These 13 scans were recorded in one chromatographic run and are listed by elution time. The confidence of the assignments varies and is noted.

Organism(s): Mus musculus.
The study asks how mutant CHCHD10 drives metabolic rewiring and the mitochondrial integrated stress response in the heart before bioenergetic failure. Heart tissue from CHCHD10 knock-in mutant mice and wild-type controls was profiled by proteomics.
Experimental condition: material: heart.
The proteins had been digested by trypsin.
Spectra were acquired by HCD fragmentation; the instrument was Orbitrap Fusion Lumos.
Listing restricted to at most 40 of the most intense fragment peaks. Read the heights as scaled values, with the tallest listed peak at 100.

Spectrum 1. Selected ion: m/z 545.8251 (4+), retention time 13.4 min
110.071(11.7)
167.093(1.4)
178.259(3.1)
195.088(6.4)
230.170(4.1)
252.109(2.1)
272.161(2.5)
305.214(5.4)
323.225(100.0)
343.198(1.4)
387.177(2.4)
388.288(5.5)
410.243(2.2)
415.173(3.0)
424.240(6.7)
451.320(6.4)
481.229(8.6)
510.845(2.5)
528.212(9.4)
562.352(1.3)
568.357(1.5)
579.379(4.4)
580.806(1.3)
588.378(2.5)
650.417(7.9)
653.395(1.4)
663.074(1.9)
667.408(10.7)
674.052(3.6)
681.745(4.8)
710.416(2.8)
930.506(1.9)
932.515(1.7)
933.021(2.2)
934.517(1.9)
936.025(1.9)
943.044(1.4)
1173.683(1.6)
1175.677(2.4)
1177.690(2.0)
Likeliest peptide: HGGYK(tmtpro)PTDK(tmtpro)HK(tmtpro), probability 0.99
Protein: Creatine kinase M-type (Ckm, P07310) | Location: 97-107
Fragment assignments: 110.071 is H immonium | 167.093 is a2+ | 195.088 is b2+ | 252.109 is b3+ | 305.214 is tag ion | 387.177 is a4+ | 415.173 is b4+ | 424.240 is b5++ | 451.320 is y1+ | 510.845 is y3++ | 568.357 is y4++ | 580.806 is b8++ | 588.378 is y2+ | 653.395 is internal GYK(tmtpro) | 667.408 is y6++ | 681.745 is y10+++ | 710.416 is internal GGYK(tmtpro)

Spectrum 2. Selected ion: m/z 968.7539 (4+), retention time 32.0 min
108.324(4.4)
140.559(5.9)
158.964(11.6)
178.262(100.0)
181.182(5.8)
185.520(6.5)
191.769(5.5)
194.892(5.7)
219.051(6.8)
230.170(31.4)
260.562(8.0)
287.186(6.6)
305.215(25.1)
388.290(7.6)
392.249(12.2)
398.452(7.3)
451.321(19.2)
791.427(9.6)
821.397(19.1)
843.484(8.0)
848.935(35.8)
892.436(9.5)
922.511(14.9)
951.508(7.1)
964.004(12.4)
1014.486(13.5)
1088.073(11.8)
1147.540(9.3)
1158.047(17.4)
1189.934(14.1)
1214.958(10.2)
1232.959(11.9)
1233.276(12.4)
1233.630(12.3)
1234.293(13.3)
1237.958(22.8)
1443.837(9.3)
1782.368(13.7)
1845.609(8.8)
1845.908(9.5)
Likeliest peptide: (tmtpro)-SGENEAQK(tmtpro)EDSEDTGELSESQEK(tmtpro)K(tmtpro) isolated at M+1, probability 0.90
Protein: SH3 domain-binding glutamic acid-rich protein (Sh3bgr, Q9WUZ7) | Location: 136-159
Fragment assignments: 305.215 is tag ion | 392.249 is b1+ | 451.321 is y1+ | 791.427 is b9++ | 821.397 is b5+ | 843.484 is y9++ | 848.935 is b10++ | 892.436 is b6+ | 922.511 is y11++ | 964.004 is precursor-H2O++++ | 1014.486 is b13++ | 1088.073 is y14++ | 1158.047 is b16++ | 1443.837 is y7+

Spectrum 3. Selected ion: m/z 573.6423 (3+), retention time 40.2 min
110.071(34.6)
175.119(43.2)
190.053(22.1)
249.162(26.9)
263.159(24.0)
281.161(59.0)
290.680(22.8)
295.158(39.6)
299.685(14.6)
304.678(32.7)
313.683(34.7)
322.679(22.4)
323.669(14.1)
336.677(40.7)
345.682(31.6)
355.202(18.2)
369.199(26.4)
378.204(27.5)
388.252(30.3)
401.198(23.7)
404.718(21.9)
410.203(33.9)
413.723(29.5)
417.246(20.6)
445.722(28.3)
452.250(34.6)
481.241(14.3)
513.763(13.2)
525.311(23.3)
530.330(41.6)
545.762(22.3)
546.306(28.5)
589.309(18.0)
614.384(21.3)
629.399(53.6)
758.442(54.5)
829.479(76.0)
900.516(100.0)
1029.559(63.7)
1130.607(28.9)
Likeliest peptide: (tmtpro)-M(ox)HTEAAEVLLER, probability 0.99
Protein: 3-hydroxyisobutyryl-CoA hydrolase, mitochondrial (Hibch, Q8QZS1) | Location: 30-41
Fragment assignments: 110.071 is H immonium | 175.119 is y1+ | 295.158 is b2++ | 336.677 is b3-H2O++ | 345.682 is b3++ | 401.198 is b4-H2O++ | 410.203 is b4++ | 417.246 is y3+ | 445.722 is b5++ | 452.250 is b1+ | 481.241 is b6++ | 525.311 is b2-CH4SO+ | 530.330 is y4+ | 545.762 is b7++ | 589.309 is b2+ | 629.399 is y5+ | 758.442 is y6+ | 829.479 is y7+ | 900.516 is y8+ | 1029.559 is y9+ | 1130.607 is y10+

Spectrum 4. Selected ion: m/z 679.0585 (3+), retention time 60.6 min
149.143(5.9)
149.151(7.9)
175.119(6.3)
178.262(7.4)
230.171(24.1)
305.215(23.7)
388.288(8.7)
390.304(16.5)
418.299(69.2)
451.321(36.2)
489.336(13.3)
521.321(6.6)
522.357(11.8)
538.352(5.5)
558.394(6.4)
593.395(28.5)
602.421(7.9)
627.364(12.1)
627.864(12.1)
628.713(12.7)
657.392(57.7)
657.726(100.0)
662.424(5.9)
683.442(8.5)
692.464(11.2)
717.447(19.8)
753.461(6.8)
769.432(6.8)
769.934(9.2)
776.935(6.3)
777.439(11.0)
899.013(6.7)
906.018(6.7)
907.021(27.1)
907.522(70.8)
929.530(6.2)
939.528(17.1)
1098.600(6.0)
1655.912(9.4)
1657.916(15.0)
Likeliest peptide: (tmtpro)-LALDM(ox)EISAYRK(tmtpro) isolated at M+1, probability 0.99
Fragment assignments: 305.215 is tag ion | 390.304 is a1+ | 418.299 is b1+ | 451.321 is y1+ | 489.336 is b2+ | 521.321 is y6++ | 602.421 is b3+ | 657.392 is precursor-CH4SO+++ | 657.726 is precursor-CH4SO+++ isotope | 717.447 is b4+ | 753.461 is y3-NH3+ | 929.530 is b6-CH4SO+

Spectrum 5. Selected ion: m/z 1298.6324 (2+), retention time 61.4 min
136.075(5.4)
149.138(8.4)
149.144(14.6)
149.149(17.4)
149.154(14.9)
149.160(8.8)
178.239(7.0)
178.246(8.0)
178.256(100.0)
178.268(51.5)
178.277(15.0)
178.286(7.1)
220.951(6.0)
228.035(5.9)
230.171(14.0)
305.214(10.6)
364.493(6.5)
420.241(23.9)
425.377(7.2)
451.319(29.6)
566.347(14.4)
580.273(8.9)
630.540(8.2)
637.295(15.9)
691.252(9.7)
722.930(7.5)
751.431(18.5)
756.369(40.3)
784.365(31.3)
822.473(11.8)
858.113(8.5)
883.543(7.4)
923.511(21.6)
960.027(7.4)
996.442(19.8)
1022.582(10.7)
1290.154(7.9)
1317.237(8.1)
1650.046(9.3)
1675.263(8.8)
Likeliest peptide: (tmtpro)-DC(cam)GFPDEGEYVVTAGQDK(tmtpro) isolated at M+1, probability 0.99
Protein: Titin (Ttn, A2ASS6) | Location: 14583-14600
Fragment assignments: 136.075 is Y immonium | 305.214 is tag ion | 420.241 is b1+ | 451.319 is y1+ | 566.347 is y2+ | 580.273 is b2+ | 637.295 is b3+ | 751.431 is y4+ | 756.369 is a4+ | 784.365 is b4+ | 822.473 is y5+ | 923.511 is y6+ | 996.442 is b6+ | 1022.582 is y7+

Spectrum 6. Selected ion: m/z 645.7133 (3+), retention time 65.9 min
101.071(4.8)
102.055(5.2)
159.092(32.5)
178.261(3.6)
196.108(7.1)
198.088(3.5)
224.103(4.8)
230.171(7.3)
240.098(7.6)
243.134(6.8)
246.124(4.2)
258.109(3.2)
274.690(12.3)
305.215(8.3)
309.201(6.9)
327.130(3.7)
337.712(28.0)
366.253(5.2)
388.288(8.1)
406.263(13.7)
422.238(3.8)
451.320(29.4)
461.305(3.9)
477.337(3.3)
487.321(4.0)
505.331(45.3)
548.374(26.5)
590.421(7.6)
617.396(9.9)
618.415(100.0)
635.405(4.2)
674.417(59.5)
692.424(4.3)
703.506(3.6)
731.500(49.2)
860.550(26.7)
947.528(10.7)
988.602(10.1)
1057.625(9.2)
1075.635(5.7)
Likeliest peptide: no peptide assigned

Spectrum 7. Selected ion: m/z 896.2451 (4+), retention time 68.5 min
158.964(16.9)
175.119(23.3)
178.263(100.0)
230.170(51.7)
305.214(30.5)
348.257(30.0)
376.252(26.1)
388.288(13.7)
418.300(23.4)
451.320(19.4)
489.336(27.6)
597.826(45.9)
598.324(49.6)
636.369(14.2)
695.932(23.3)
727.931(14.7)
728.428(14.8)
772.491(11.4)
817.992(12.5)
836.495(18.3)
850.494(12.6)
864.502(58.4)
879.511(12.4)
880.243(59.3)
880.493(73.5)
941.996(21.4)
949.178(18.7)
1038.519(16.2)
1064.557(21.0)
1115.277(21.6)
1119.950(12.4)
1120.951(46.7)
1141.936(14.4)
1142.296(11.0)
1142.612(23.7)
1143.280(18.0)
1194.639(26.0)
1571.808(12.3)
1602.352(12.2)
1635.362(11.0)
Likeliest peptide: (tmtpro)-ALM(ox)TVGK(tmtpro)EPFPTIYVDSQK(tmtpro)ENER isolated at M+1, probability 0.90
Protein: Asparagine--tRNA ligase, cytoplasmic (Nars1, Q8BP47) | Location: 43-65
Fragment assignments: 175.119 is y1+ | 305.214 is tag ion | 348.257 is a1+ | 376.252 is b1+ | 489.336 is b2+ | 597.826 is y7++ | 598.324 is y7++ isotope | 636.369 is b3+ | 727.931 is b8++ | 728.428 is b8++ isotope | 772.491 is b5-CH4SO+ | 836.495 is b5+ | 941.996 is y13++ | 1194.639 is y7+ | 1571.808 is y10+

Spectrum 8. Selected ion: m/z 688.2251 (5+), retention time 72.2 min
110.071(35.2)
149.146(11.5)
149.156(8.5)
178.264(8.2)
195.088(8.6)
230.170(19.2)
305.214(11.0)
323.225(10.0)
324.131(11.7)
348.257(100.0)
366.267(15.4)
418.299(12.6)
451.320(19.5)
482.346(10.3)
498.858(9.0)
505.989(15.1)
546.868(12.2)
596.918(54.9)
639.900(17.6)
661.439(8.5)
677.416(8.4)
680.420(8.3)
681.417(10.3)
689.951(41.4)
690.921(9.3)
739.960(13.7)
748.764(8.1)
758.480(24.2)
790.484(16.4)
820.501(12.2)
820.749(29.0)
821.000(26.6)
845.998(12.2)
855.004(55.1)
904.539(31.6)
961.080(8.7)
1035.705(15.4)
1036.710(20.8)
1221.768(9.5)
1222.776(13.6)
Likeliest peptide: (tmtpro)-LIK(tmtpro)EGETVTEVIHGEPVIK(tmtpro)K(tmtpro) isolated at M+1, probability 0.99
Protein: Periostin (Postn, Q62009) | Location: 715-734
Fragment assignments: 110.071 is H immonium | 195.088 is internal HG | 305.214 is tag ion | 324.131 is internal HGE | 418.299 is b1+ | 451.320 is y1+ | 482.346 is b3++ | 498.858 is y3++ | 505.989 is y8+++ | 546.868 is b4++ | 596.918 is y5++ | 639.900 is b6++ | 661.439 is y6++ | 681.417 is b7-H2O++ | 689.951 is y7++ | 739.960 is b8++ | 748.764 is b15+++ | 758.480 is y8++ | 790.484 is b9++ | 845.998 is b10-H2O++ | 855.004 is b10++ | 904.539 is b11++ | 961.080 is b12++

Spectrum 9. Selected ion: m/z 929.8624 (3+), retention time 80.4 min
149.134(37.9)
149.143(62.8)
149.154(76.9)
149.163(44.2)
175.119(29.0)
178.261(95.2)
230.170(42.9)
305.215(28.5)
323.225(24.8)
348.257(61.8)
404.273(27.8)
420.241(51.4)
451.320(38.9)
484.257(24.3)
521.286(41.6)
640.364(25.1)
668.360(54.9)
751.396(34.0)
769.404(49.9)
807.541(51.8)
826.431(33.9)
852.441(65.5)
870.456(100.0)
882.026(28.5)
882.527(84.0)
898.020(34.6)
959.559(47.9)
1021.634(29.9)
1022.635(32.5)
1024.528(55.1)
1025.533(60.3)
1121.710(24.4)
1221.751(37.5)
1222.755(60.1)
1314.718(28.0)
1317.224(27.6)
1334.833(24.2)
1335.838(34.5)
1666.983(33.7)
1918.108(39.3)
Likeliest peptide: (tmtpro)-DTFTTPGPPYALTVVDVTK(tmtpro)R isolated at M+1, probability 0.99
Protein: Titin (Ttn, A2ASS6) | Location: 15968-15987
Fragment assignments: 175.119 is y1+ | 305.215 is tag ion | 404.273 is y4++ | 420.241 is b1+ | 521.286 is b2+ | 640.364 is a3+ | 668.360 is b3+ | 751.396 is b4-H2O+ | 769.404 is b4+ | 807.541 is y4+ | 852.441 is b5-H2O+ | 870.456 is b5+ | 882.026 is y13++ | 882.527 is y13++ isotope | 1021.634 is y6+ | 1022.635 is y6+ isotope | 1024.528 is b7+ | 1025.533 is b7+ isotope | 1221.751 is y8+ | 1222.755 is y8+ isotope | 1334.833 is y9+ | 1335.838 is y9+ isotope

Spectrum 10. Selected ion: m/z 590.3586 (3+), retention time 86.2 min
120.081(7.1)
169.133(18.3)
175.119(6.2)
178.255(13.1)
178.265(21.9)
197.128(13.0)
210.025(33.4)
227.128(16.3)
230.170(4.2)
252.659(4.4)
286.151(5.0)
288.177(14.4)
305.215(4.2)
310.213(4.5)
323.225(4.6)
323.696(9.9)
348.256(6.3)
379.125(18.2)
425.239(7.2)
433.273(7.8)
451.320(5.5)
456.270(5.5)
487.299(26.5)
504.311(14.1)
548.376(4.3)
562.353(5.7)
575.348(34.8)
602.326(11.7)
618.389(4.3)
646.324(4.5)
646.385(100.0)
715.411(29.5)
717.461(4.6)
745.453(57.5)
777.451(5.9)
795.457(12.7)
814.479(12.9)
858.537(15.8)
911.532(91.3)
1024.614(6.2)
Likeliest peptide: (tmtpro)-QAAAVLPVLDLAQR, probability 0.99
Protein: NADH dehydrogenase [ubiquinone] flavoprotein 2, mitochondrial (Ndufv2, Q9D6J6) | Location: 74-87
Fragment assignments: 169.133 is internal PV-CO | 175.119 is y1+ | 197.128 is internal PV | 286.151 is y2-NH3+ | 305.215 is tag ion | 310.213 is internal VLP | 425.239 is internal PVLD | 433.273 is b1+ | 456.270 is y8++ | 487.299 is y4+ | 504.311 is b2+ | 575.348 is b3+ | 602.326 is y5+ | 618.389 is a4+ | 646.385 is b4+ | 715.411 is y6+ | 717.461 is a5+ | 745.453 is b5+ | 814.479 is y7+ | 858.537 is b6+ | 911.532 is y8+ | 1024.614 is y9+

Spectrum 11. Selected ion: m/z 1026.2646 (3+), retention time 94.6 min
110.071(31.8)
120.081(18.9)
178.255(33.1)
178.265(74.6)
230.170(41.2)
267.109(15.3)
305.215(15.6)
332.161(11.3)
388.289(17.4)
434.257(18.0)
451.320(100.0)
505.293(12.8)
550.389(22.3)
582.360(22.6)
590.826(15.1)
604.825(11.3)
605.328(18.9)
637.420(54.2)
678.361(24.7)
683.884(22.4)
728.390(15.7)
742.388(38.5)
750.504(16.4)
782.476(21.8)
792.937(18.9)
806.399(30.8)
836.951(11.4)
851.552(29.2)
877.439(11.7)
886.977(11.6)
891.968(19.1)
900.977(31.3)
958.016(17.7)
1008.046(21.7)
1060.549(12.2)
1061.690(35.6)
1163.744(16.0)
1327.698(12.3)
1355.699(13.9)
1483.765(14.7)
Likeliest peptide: (tmtpro)-EAWDAGK(tmtpro)FASEITPITISVK(tmtpro) isolated at M+1, probability 0.99
Protein: Acetyl-CoA acetyltransferase, mitochondrial (Acat1, Q8QZT1) | Location: 221-240
Fragment assignments: 120.081 is F immonium | 305.215 is tag ion | 434.257 is b1+ | 451.320 is y1+ | 505.293 is b2+ | 550.389 is y2+ | 637.420 is y3+ | 683.884 is b7++ | 750.504 is y4+ | 792.937 is b9++ | 806.399 is b4+ | 851.552 is y5+ | 877.439 is b5+ | 891.968 is b11-H2O++ | 900.977 is b11++ | 1008.046 is b13++ | 1061.690 is y7+

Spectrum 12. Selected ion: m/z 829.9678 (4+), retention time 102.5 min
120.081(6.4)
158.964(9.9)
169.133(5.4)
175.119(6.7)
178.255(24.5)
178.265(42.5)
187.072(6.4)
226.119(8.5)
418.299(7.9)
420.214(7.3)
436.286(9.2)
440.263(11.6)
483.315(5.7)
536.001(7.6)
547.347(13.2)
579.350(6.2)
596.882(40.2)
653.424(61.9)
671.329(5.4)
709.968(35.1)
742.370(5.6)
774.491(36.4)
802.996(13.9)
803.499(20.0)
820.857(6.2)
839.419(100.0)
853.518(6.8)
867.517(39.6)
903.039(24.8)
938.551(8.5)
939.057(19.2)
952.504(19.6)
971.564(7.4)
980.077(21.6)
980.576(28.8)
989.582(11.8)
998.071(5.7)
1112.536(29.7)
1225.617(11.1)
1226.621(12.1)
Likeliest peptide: (tmtpro)-LK(tmtpro)DQVLLEGEAATLLC(cam)LPAAC(cam)PAPR isolated at M+2, probability 0.99
Protein: Striated muscle-specific serine/threonine-protein kinase (Speg, Q62407) | Location: 2593-2617
Fragment assignments: 175.119 is y1+ | 187.072 is internal EG | 418.299 is b1+ | 420.214 is y8++ | 440.263 is y4+ | 483.315 is b3++ | 547.347 is b4++ | 596.882 is b5++ | 653.424 is b6++ | 671.329 is y6+ | 709.968 is b7++ | 742.370 is y7+ | 774.491 is b8++ | 802.996 is b9++ | 803.499 is b9++ isotope | 839.419 is y8+ | 867.517 is b10++ | 903.039 is b11++ | 938.551 is b12++ | 939.057 is b12++ isotope | 952.504 is y9+ | 980.077 is b13-H2O++ | 980.576 is b13-NH3++ | 1112.536 is y10+ | 1225.617 is y11+ | 1226.621 is y11+ isotope

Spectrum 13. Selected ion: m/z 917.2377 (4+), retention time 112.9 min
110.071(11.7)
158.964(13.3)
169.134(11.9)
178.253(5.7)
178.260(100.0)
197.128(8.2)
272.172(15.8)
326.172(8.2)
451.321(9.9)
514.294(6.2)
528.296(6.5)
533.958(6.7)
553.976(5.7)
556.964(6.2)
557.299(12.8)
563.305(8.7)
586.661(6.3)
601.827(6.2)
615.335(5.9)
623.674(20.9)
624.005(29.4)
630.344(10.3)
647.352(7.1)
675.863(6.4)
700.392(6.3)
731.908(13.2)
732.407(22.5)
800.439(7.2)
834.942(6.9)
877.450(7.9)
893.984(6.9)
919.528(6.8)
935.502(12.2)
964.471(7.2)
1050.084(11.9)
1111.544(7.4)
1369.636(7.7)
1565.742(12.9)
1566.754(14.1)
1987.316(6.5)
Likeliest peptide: (tmtpro)-LTAEQAHFFLHSVTLVPVEEFSTEFVEPR isolated at M+2, probability 0.90
Protein: Laminin subunit alpha-5 (Lama5, Q61001) | Location: 1180-1208
Fragment assignments: 110.071 is H immonium | 272.172 is y2+ | 326.172 is internal PVE | 528.296 is b7++ | 533.958 is b11+++ | 601.827 is b8++ | 647.352 is y5+ | 700.392 is b16+++ | 731.908 is b10++ | 732.407 is b10++ isotope | 800.439 is b11++ | 834.942 is b12-H2O++ | 877.450 is y7+ | 935.502 is b14-NH3++ | 964.471 is y8+ | 1050.084 is b16++ | 1111.544 is y9+ | 1369.636 is y11+ | 1565.742 is y13+ | 1566.754 is y13+ isotope